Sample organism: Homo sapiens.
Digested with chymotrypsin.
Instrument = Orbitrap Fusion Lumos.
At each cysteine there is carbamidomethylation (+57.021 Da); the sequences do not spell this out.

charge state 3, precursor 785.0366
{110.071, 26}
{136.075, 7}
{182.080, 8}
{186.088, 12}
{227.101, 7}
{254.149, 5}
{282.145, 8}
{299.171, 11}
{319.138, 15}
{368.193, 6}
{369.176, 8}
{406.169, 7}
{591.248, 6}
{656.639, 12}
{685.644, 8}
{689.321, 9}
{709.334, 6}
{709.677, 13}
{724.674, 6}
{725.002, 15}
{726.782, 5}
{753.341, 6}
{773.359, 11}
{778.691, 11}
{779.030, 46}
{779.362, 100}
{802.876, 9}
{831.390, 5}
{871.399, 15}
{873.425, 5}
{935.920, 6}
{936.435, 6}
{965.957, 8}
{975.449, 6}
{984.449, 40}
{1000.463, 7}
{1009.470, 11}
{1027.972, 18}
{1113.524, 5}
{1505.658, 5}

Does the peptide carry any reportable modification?
No, none.

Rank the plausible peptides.
QGLSPEHVEVYERTHGQSHY [0.99]

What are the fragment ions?
immonium H (110.071), immonium Y (136.075), y1 (182.080), b2 (186.088), int(PE) (227.101), b3-NH3 (282.145), b3 (299.171), y2 (319.138), b4-H2O (368.193), b4-NH3 (369.176), y3 (406.169), y5 (591.248), y17+++ (685.644), y12++ (753.341), precursor-H2O+++ (779.030), precursor-NH3+++ (779.362), y13++ (802.876), b8-NH3 (831.390), y14++ (871.399), b15-NH3++ (873.425), y15++ (935.920), b17-NH3++ (965.957), y16-H2O++ (975.449), y16++ (984.449), b18-NH3++ (1009.470), y17++ (1027.972), y12 (1505.658)